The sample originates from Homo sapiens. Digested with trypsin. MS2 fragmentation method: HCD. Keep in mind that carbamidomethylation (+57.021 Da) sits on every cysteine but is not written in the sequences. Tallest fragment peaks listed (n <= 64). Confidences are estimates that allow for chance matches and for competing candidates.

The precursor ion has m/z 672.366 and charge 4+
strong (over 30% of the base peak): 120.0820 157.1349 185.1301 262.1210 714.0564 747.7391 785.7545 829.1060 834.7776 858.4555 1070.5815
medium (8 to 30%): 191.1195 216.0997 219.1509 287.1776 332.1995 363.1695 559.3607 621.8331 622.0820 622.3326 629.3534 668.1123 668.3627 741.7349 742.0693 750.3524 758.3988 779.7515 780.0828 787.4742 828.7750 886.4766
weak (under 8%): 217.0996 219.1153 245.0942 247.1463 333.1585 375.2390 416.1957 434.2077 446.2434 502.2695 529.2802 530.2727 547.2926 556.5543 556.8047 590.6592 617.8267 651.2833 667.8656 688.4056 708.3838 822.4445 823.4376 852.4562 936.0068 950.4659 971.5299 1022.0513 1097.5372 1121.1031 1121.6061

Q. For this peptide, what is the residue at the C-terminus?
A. R = arginine.

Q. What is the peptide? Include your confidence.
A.
1) IAFNTPTAVQKEEARQDVEALLSR - very strong

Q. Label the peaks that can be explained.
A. [(120.0820, "immonium F"), (157.1349, "a2"), (185.1301, "b2"), (191.1195, "internal AF-CO"), (216.0997, "internal NT"), (219.1153, "internal AF"), (262.1210, "internal FN"), (332.1995, "b3"), (333.1585, "internal AFN"), (363.1695, "internal FNT"), (375.2390, "y3"), (434.2077, "internal AFNT"), (446.2434, "b4"), (529.2802, "b5-H2O"), (547.2926, "b5"), (559.3607, "y5"), (629.3534, "y11^2+"), (667.8656, "precursor-H2O^4+"), (668.1123, "precursor-NH3^4+"), (668.3627, "precursor-NH3^4+ 13C"), (688.4056, "y6"), (714.0564, "y19^3+"), (747.7391, "y20^3+"), (758.3988, "y13^2+"), (785.7545, "y21^3+"), (787.4742, "y7"), (822.4445, "y14^2+"), (834.7776, "y22^3+"), (858.4555, "y23^3+"), (886.4766, "y15^2+"), (936.0068, "y16^2+"), (971.5299, "y17^2+"), (1022.0513, "y18^2+"), (1070.5815, "y19^2+"), (1121.1031, "y20^2+"), (1121.6061, "y20^2+ 13C")]

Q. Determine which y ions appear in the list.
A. y3, y5, y6, y7, y11, y13, y14, y15, y16, y17, y18, y19, y20, y21, y22 and y23.

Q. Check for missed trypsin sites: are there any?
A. The enzyme failed to cut after K11 and R15, giving a count of 2.

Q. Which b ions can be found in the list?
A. b2, b3, b4 and b5.